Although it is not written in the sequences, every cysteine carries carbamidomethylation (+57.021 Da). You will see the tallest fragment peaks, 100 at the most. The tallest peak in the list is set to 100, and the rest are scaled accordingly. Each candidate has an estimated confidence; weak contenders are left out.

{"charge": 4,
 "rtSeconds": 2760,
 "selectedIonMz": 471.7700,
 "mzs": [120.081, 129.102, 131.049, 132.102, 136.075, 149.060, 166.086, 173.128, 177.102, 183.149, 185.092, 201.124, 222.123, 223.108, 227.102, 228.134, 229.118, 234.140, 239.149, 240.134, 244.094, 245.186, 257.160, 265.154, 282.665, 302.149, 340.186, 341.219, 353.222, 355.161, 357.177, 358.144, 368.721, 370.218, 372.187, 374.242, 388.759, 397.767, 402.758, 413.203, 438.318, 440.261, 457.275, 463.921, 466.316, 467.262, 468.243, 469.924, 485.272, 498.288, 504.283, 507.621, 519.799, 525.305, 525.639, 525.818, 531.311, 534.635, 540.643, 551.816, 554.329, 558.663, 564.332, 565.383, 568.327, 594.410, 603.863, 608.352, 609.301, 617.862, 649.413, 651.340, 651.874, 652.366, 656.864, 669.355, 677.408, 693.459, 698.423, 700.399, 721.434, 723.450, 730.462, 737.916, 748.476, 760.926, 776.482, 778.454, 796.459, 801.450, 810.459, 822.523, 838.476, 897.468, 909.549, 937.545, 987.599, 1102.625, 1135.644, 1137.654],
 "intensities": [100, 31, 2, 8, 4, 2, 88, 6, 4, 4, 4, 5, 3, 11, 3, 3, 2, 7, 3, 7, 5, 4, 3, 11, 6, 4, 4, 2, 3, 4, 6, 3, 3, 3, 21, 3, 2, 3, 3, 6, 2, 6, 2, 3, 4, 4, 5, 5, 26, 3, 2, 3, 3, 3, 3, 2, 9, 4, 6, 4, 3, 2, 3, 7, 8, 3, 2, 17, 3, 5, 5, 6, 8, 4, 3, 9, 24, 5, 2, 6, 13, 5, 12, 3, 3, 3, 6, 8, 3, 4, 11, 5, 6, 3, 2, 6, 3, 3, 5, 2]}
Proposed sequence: KQDLPSLDEKPRIVVF
Probability correct: 99%
Chemical formula: C86H142N22O25
Monoisotopic mass: 1883.0516 Da
Explained intensity: 57%
Backbone bonds with an ion: 12 of 15
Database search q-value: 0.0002
Protein match: Heat shock protein 105 kDa (HSPH1, Q92598)
Position in protein: 185-200
Species: Homo sapiens
Neutral mass: 1883.051 Da
Peaks accounted for:
- b2-H2O++, 120.08
- y1, 166.09
- int. SL-CO, 173.13
- int. PS, 185.09
- int. SL, 201.12
- int. DL, 229.12
- b2-H2O, 239.15
- b2-NH3, 240.13
- int. QD, 244.09
- b2, 257.16
- y2, 265.15
- b3-NH3, 355.16
- int. QDL, 357.18
- b3, 372.19
- int. DLPS, 413.20
- a4, 457.28
- int. PRIV, 466.32
- b4-NH3, 468.24
- b12+++, 469.92
- b4, 485.27
- b13+++, 507.62
- b14+++, 540.64
- y9++, 551.82
- int. PRIVV, 565.38
- y10++, 608.35
- b6-H2O, 651.34
- y11++, 651.87
- b6, 669.36
- y12++, 700.40
- y6, 730.46
- b13++, 760.93
- b14-H2O++, 801.45
- b14++, 810.46
- b8, 897.47
- y8, 987.60
- y9, 1102.63

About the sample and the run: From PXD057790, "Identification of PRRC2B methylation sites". Sample: Homo sapiens. Protease: chymotrypsin. The instrument was Q Exactive, and the fragmentation method was HCD.